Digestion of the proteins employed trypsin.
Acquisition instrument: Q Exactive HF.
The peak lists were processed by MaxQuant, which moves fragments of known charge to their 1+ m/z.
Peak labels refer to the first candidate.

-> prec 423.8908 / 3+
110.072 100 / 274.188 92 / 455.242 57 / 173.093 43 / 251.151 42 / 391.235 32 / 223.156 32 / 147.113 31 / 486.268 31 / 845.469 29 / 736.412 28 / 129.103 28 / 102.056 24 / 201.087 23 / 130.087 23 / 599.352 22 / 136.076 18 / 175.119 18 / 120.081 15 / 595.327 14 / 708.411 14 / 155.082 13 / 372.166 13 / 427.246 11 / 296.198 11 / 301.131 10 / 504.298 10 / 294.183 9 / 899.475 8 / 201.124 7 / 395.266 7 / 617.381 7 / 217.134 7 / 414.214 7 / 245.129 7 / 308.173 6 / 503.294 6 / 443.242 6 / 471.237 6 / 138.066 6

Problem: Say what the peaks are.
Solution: immonium E 102.056; immonium H 110.072; immonium Y 136.076; a2 173.093; y1 175.119; b2 201.087; internal-HL-CO 223.156; internal-HL 251.151; y2 274.188; internal-YH 301.131; internal-AYH 372.166; internal-YHL 414.214; internal-VAYH 471.237; y4 486.268; y5 599.352; y6 736.412; y7 899.475

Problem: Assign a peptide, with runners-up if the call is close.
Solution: AEVAYHLPDVR
Estimated confidence: secure
Close rivals: none found

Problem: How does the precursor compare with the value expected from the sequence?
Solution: Calculated m/z 423.8911 implies an error of -0.6 ppm.

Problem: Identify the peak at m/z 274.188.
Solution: You are looking at y2 at m/z 274.188, which corresponds to the last 2 residues (VR), charge 1+.

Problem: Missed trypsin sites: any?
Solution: It has none.